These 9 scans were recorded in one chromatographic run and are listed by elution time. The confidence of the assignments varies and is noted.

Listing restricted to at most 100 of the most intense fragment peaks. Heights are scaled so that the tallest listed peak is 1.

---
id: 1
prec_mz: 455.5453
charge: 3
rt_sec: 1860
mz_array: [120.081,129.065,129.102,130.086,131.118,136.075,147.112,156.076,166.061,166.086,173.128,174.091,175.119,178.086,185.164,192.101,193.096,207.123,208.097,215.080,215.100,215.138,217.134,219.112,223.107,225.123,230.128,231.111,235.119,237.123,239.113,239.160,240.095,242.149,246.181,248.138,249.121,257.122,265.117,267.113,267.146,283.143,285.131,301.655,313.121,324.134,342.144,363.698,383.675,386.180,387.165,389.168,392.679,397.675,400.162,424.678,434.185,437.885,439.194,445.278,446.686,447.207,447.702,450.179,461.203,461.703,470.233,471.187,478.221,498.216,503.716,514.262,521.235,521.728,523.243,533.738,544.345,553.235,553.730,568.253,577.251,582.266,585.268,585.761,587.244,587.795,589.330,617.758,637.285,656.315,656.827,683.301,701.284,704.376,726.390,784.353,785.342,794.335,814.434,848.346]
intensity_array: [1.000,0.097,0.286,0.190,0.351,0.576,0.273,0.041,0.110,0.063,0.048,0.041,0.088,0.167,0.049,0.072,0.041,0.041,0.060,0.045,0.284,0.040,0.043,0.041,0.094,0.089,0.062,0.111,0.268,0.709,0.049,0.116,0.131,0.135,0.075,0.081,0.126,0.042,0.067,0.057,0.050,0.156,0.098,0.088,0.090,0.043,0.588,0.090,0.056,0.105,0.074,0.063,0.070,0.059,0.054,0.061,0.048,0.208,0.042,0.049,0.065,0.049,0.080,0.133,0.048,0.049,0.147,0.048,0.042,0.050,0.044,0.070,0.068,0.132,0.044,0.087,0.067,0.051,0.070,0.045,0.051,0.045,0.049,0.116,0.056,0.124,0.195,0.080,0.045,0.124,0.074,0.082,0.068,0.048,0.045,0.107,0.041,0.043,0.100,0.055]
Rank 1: LQQFFNHHM[+15.9949]F 0.98
Matched peaks: 166.086 [y1 +F], 313.121 [y2 +M[+15.9949]], 450.179 [y3 +H], 587.244 [y4 +H], 701.284 [y5 +N], 848.346 [y6 +F], 424.678 [y6^2], 498.216 [y7^2 +F], 242.149 [b2 +LQ], 249.121 [y2-64], 386.180 [y3-64], 523.243 [y4-64], 637.285 [y5-64], 784.353 [y6-64], 392.679 [y6-64^2], 553.730 [y8-17^2], 617.758 [y9-17^2], 225.123 [b2-17], 120.081 [F immonium]

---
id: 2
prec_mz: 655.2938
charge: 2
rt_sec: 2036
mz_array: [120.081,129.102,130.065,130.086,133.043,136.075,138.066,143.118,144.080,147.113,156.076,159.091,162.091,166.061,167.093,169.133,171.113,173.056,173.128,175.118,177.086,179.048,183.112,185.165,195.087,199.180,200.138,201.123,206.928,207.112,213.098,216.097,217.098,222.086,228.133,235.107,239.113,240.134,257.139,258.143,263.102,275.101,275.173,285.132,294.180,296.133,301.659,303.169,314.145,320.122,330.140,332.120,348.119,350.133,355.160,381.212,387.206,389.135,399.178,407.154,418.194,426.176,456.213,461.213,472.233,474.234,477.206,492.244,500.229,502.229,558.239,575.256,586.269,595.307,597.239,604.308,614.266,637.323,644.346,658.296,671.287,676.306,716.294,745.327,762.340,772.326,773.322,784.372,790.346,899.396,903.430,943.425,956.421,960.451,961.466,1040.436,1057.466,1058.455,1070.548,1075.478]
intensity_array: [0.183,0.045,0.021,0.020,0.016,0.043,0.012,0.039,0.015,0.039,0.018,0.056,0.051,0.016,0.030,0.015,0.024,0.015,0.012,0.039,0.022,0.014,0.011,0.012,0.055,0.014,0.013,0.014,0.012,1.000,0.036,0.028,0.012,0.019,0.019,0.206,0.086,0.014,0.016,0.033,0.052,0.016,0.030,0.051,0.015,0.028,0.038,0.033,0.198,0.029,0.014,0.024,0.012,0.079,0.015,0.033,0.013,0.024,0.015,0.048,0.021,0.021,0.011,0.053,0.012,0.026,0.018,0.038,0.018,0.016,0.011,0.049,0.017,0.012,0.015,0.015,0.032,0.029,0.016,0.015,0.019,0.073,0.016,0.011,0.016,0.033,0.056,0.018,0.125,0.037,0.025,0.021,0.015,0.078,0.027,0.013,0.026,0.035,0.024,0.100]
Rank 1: AYDGLSLPEDTE 0.35
Matched peaks: 790.346 [y7], 903.430 [y8 +L], 960.451 [y9 +G], 1075.478 [y10 +D], 235.107 [b2 +AY], 350.133 [b3 +D], 407.154 [b4 +G], 1057.466 [y10-18], 217.098 [b2-18], 332.120 [b3-18], 502.229 [b5-18], 207.112 [a2], 143.118 [internal GL-28], 171.113 [internal GL], 173.056 [internal DG], 173.128 [internal LS-28], 183.112 [internal LS-18], 201.123 [internal LS], 240.134 [internal GLS-18], 258.143 [internal GLS], 136.075 [Y immonium]

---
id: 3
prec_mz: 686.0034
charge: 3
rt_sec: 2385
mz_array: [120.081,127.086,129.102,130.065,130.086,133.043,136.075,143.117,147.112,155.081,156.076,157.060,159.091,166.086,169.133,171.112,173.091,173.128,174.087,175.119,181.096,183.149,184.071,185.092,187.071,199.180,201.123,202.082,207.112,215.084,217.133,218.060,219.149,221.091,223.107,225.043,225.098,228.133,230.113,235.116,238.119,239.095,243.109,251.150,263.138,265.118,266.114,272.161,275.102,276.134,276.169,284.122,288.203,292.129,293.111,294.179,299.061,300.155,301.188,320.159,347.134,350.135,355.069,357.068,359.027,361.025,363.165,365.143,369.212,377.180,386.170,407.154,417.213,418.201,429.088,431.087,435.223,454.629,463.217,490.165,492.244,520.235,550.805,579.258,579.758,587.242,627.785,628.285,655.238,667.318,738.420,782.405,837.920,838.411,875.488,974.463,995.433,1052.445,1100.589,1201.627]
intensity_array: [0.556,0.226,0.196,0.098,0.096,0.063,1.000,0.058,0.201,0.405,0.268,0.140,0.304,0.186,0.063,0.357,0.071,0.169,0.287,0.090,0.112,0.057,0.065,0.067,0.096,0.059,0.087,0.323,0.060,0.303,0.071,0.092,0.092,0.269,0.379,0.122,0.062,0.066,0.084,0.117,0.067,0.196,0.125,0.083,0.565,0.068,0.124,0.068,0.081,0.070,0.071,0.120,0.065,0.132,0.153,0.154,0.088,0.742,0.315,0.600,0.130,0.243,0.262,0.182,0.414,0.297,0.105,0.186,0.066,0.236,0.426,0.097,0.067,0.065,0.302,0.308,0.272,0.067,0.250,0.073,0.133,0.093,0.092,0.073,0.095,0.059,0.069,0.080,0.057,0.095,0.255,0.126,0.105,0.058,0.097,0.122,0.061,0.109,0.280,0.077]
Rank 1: NSYQSFQTPQHPSFLFK 0.99
Matched peaks: 147.112 [y1 +K], 294.179 [y2 +F], 738.420 [y6], 875.488 [y7 +H], 1100.589 [y9 +PQ], 550.805 [y9^2], 1201.627 [y10 +T], 782.405 [y13^2 +SFQ], 202.082 [b2 +NS], 365.143 [b3 +Y], 129.102 [y1-18], 130.086 [y1-17], 276.169 [y2-18], 837.920 [y14-17^2], 184.071 [b2-18], 347.134 [b3-18], 174.087 [a2], 363.165 [internal QSF], 377.180 [internal FQT], 120.081 [F immonium], 136.075 [Y immonium]

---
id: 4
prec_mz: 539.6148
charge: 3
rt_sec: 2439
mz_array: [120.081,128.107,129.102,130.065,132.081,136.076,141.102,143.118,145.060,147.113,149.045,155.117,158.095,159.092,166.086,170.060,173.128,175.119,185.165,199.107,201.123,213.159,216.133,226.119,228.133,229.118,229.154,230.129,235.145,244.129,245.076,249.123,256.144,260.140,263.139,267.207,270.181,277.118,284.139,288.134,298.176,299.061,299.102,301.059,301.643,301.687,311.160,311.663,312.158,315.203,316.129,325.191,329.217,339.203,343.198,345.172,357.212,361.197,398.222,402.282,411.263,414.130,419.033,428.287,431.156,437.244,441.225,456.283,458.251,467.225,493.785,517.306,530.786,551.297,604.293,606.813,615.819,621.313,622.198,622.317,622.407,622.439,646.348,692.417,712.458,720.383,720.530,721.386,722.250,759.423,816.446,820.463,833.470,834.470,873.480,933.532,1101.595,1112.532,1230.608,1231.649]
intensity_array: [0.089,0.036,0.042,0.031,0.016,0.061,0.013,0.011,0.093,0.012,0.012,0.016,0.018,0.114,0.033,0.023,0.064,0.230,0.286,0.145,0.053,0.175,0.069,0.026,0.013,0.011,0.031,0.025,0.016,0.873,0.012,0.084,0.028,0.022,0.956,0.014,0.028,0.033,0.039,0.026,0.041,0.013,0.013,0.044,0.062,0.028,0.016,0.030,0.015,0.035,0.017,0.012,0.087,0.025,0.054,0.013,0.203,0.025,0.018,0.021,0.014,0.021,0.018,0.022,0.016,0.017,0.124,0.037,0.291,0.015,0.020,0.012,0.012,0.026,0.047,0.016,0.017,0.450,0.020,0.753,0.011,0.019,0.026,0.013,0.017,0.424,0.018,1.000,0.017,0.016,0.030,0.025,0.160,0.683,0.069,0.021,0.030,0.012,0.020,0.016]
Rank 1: VTWEDIGGLEDVKR 0.90
Matched peaks: 175.119 [y1 +R], 402.282 [y3 +VK], 517.306 [y4 +D], 646.348 [y5 +E], 759.423 [y6 +L], 816.446 [y7 +G], 873.480 [y8 +G], 437.244 [y8^2], 493.785 [y9^2 +I], 1101.595 [y10 +D], 551.297 [y10^2], 1230.608 [y11 +E], 615.819 [y11^2], 201.123 [b2 +VT], 158.095 [y1-17], 606.813 [y11-18^2], 173.128 [a2], 159.092 [W immonium]

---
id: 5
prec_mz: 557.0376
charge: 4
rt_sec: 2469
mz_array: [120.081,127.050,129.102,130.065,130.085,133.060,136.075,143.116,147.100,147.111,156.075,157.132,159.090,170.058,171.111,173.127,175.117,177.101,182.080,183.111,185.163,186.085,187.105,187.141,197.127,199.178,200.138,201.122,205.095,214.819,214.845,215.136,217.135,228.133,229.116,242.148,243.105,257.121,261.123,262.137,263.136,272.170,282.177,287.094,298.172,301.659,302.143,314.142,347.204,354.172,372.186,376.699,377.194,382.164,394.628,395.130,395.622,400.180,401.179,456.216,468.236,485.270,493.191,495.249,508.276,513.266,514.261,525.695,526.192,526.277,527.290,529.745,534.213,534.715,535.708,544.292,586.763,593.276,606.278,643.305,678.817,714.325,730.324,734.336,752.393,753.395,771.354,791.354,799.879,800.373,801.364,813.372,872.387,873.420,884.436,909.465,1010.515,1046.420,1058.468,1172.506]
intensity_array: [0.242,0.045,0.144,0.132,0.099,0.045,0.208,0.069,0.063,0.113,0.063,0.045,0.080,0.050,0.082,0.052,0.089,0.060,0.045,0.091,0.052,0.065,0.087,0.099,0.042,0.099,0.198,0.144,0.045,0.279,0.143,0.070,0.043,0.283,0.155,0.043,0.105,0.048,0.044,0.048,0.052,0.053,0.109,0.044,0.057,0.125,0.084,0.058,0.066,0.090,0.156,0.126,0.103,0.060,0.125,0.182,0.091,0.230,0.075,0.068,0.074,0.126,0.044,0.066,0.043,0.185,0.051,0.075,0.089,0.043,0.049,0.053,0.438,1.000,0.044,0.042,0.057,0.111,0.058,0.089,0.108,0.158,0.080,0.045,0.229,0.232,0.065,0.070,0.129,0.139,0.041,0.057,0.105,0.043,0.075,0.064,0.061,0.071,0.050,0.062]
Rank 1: N[+0.9840]GGGLLIGGQALNWAAHHGHDK as its M+1 isotope 0.85
Matched peaks: 147.111 [y1 +K], 262.137 [y2 +D], 456.216 [y4 +GH], 593.276 [y5 +H], 730.324 [y6 +H], 801.364 [y7 +A], 872.387 [y8 +A], 1058.468 [y9 +W], 529.745 [y9^2], 1172.506 [y10 +N], 586.763 [y10^2], 643.305 [y11^2 +L], 678.817 [y12^2 +A], 771.354 [y14^2 +GQ], 799.879 [y15^2 +G], 287.094 [b4], 400.180 [b5 +L], 513.266 [b6 +L], 129.102 [y1-18], 130.085 [y1-17], 734.336 [y13-17^2], 791.354 [y15-17^2], 382.164 [b5-18], 495.249 [b6-18], 372.186 [a5], 485.270 [a6], 159.090 [W immonium], 800.373 [y15^2 M+1]

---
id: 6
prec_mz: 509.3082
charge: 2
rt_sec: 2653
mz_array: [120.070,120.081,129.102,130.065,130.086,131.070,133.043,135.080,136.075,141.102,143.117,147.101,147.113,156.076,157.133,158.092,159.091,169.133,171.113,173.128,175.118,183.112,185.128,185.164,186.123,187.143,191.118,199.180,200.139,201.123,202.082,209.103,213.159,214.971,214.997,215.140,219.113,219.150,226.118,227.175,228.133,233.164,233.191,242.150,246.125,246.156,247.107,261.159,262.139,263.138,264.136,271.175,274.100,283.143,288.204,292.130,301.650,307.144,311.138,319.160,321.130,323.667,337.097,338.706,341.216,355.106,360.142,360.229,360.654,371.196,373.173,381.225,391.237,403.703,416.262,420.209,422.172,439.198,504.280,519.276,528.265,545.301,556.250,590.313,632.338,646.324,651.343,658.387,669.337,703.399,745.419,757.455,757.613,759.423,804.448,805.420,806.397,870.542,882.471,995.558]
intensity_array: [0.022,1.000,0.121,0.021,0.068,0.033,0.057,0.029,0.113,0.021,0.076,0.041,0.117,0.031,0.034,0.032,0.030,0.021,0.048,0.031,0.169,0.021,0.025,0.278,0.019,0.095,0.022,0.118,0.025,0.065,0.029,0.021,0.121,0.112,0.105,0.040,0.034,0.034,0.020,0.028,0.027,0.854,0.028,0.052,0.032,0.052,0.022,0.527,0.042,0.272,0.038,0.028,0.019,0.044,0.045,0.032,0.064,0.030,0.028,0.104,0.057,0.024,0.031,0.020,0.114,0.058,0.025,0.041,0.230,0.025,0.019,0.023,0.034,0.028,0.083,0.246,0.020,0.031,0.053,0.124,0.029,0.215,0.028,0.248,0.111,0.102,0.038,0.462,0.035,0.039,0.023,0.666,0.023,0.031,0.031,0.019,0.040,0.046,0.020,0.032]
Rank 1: FLVLEQLR 0.99
Matched peaks: 175.118 [y1 +R], 288.204 [y2 +L], 416.262 [y3 +Q], 545.301 [y4 +E], 658.387 [y5 +L], 757.455 [y6 +V], 870.542 [y7 +L], 261.159 [b2 +FL], 360.229 [b3 +V], 158.092 [y1-17], 271.175 [y2-17], 233.164 [a2], 185.164 [internal LV-28], 213.159 [internal LV], 242.150 [internal QL], 120.081 [F immonium]

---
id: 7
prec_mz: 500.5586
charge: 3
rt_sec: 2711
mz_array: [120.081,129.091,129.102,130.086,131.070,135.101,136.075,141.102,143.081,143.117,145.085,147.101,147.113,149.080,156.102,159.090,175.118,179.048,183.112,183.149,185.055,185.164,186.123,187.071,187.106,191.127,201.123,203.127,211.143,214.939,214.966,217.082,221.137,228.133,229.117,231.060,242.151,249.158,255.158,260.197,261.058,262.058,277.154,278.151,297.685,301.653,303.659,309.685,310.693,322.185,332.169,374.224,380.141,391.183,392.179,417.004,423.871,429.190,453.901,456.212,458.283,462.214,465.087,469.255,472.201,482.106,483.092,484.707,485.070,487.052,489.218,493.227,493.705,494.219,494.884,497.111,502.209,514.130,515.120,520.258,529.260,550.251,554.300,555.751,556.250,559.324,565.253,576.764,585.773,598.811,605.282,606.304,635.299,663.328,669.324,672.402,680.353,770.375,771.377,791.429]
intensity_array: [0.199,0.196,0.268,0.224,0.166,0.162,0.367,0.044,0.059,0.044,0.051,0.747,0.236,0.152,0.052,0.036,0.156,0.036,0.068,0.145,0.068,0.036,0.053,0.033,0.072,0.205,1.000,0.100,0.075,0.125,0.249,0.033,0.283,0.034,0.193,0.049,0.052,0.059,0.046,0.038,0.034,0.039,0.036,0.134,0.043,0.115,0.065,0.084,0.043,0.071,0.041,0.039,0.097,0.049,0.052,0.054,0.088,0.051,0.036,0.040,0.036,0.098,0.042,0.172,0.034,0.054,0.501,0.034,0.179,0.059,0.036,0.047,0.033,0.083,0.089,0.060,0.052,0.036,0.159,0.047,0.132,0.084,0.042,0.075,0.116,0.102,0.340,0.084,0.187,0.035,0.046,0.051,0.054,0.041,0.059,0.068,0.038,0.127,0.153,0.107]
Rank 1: DDVALEGVGHFFR + a calcium ion in place of two protons (+37.947 Da) (site open) 0.40
Matched peaks: 175.118 [y1 +R], 322.185 [y2 +F], 469.255 [y3 +F], 606.304 [y4 +H], 303.659 [y4^2], 663.328 [y5 +G], 332.169 [y5^2], 493.705 [y8^2 +E[+37.9469]GV], 550.251 [y9^2 +L], 585.773 [y10^2 +A], 635.299 [y11^2 +V], 423.871 [y11^3], 462.214 [y12^3 +D], 231.060 [b2 +DD], 484.707 [y8-18^2], 576.764 [y10-18^2], 494.884 [prec-17^3], 120.081 [F immonium]

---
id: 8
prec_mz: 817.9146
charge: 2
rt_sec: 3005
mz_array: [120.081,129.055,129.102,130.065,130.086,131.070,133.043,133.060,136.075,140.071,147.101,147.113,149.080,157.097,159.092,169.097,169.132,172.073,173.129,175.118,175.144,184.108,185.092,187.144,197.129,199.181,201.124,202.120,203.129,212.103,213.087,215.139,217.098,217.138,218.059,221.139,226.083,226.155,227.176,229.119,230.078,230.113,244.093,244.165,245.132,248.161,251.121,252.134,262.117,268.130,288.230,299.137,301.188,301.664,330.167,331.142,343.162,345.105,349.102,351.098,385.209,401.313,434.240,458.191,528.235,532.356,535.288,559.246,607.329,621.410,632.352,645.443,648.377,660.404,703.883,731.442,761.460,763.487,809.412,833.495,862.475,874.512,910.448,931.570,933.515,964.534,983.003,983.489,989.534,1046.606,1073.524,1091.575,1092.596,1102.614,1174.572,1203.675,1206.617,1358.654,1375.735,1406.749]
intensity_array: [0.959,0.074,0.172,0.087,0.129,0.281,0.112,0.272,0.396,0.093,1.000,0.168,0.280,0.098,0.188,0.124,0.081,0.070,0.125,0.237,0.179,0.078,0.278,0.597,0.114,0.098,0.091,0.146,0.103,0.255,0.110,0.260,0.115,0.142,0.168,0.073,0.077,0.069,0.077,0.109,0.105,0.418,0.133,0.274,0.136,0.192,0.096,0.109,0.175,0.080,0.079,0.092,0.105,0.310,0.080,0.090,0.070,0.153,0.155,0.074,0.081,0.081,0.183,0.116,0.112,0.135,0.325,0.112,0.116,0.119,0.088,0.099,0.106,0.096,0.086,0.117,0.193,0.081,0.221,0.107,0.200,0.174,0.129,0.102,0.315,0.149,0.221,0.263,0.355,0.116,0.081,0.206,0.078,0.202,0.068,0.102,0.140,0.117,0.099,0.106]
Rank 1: FS[-18.0106]NEEIAMATVTALR 0.15; FSNE[-18.0106]EIAMATVTALR 0.10; FSNEE[-18.0106]IAMATVTALR 0.10
The peaks do not settle the modification site.
Matched peaks, taking the likeliest candidate: 175.118 [y1 +R], 660.404 [y6], 731.442 [y7 +A], 862.475 [y8 +M], 933.515 [y9 +A], 1046.606 [y10 +I], 217.098 [b2 +FS[-18.0106]], 331.142 [b3 +N], 809.412 [prec-17^2], 120.081 [F immonium]

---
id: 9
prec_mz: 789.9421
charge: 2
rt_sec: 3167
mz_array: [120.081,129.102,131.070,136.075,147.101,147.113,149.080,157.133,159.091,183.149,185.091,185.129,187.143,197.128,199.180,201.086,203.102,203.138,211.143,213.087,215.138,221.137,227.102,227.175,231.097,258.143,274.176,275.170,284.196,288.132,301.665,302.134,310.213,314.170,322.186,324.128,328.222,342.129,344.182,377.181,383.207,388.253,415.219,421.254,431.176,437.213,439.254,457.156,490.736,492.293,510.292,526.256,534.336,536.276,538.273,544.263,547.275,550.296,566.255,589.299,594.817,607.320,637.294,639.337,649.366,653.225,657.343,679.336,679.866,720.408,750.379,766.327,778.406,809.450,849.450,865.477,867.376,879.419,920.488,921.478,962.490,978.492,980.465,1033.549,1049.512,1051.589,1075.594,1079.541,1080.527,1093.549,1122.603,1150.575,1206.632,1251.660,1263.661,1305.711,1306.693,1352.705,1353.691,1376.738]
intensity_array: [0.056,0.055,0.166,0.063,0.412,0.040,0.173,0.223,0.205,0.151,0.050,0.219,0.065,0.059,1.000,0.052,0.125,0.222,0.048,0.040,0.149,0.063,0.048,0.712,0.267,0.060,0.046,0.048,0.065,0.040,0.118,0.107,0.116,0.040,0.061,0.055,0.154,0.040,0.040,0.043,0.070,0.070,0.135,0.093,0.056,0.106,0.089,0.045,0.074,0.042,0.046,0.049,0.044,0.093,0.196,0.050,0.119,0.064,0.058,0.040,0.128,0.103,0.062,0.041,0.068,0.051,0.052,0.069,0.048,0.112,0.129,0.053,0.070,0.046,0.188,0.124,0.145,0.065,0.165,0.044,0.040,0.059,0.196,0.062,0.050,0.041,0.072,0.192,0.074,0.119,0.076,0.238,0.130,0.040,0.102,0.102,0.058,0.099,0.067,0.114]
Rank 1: ILTEAEIDAHLVALA 0.99
Matched peaks: 203.138 [y2 +LA], 274.176 [y3 +A], 809.450 [y8], 1122.603 [y11 +AEI], 1251.660 [y12 +E], 1352.705 [y13 +T], 227.175 [b2 +IL], 328.222 [b3 +T], 657.343 [b6 +EAE], 1093.549 [b10], 547.275 [b10^2], 1206.632 [b11 +L], 1305.711 [b12 +V], 1376.738 [b13 +A], 185.129 [y2-18], 310.213 [b3-18], 439.254 [b4-18], 510.292 [b5-18], 639.337 [b6-18], 538.273 [b10-18^2], 594.817 [b11-18^2], 679.866 [b13-18^2], 199.180 [a2], 284.196 [internal LVA], 302.134 [internal TEA], 314.170 [internal AEI], 322.186 [internal AHL], 324.128 [internal DAH], 344.182 [internal LTE], 415.219 [internal LTEA], 421.254 [internal AHLV], 431.176 [internal TEAE], 437.213 [internal IDAH]

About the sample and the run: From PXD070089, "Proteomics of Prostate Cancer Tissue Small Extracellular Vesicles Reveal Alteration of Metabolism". Sample: Mus musculus. sEVs isolated by ultracentrifugation with an iodixanol cushion; urea lysis, reduction and alkylation, acetone precipitation, trypsin digestion, C18 desalting; label-free LC-MS/MS on a Q Exactive HF. Experimental condition: material: prostate tissue small extracellular vesicles; extract: ultracentrifugation with iodixanol density cushion. Digested with trypsin. Peptides were fragmented with HCD and the spectra were recorded on Q Exactive HF.